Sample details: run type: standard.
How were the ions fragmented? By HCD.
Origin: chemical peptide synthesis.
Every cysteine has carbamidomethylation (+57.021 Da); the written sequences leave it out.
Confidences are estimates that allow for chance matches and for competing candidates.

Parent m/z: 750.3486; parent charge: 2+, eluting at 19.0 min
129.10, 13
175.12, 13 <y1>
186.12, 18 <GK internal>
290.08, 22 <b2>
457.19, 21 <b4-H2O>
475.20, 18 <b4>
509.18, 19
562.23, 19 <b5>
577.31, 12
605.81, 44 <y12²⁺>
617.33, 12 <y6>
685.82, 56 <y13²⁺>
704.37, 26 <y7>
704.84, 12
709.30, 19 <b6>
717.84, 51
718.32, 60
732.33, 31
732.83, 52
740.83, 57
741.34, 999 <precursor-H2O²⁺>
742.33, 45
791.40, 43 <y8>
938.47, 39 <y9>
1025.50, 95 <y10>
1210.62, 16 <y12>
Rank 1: ECGKSFSSGSALNR
Assignment confidence: secure, 99%
Mods: only the fixed ones
Intensity explained: 81%
Precursor neutral mass: 1498.683 Da
Order not fixed by the main ion series: G3-K4, G9-N13